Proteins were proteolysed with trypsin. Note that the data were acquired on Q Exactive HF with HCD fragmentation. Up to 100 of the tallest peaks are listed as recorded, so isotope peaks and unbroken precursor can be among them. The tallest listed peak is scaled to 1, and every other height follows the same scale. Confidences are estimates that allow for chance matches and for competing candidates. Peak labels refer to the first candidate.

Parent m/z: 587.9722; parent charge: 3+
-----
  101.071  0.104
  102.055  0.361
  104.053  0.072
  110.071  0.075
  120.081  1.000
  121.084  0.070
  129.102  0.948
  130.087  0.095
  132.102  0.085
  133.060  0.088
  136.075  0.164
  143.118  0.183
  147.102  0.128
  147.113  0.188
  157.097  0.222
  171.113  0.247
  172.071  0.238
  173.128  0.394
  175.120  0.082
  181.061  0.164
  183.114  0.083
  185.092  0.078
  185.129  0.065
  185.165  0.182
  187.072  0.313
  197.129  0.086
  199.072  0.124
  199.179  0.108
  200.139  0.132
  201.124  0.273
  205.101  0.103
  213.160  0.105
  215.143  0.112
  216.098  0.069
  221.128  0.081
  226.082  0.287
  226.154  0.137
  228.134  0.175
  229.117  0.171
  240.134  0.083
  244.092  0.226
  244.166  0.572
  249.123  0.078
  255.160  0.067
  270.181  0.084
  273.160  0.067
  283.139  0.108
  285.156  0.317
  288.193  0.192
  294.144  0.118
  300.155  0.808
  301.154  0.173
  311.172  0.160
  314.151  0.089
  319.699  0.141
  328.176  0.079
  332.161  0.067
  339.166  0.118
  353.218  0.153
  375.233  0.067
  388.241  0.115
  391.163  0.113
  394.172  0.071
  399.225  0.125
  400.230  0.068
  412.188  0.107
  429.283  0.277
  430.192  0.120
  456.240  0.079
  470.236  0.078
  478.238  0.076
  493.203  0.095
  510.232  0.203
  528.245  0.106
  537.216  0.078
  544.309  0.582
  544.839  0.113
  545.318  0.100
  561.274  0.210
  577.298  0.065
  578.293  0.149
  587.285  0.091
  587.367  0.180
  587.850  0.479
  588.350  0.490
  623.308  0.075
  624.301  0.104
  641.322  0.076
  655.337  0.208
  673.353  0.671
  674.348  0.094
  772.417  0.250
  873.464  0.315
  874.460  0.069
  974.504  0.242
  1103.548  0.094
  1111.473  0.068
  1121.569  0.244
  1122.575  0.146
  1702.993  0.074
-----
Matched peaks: 147.113 y(1) +K, 244.166 y(2) +P, 429.283 y(4) +GK, 215.143 y(4)^2, 544.309 y(5) +N[Deamidated], 673.353 y(6) +E, 772.417 y(7) +V, 873.464 y(8) +T, 974.504 y(9) +T, 1121.569 y(10) +F, 244.092 b(2) +EN, 528.245 b(5) +LNG, 641.322 b(6) +I, 129.102 y(1)-H2O, 130.087 y(1)-NH3, 226.154 y(2)-H2O, 655.337 y(6)-H2O, 328.176 y(6)-H2O^2, 226.082 b(2)-H2O, 339.166 b(3)-H2O, 510.232 b(5)-H2O, 623.308 b(6)-H2O, 624.301 b(6)-NH3, 102.055 a(1), 216.098 a(2), 285.156 internal LNG, 430.192 internal EN[Deamidated]GK, 120.081 F immonium, 121.084 F immonium M+1, 874.460 y(8) M+1, 1122.575 y(10) M+1
Best hit: ENLNGIFTTVEN[Deamidated]GKPK
ID confidence: high, 99%
Mods: deamidation on N12 | Formula: C77H124N20O27 | Theoretical neutral mass: 1760.8945 Da | Mass error: +0.2 ppm | Intensity explained: 45% | Bonds covered: 11 of 15 | Neutral mass: 1760.895 Da | Order taken from the database: E1-N2, L3-G5, G13-K14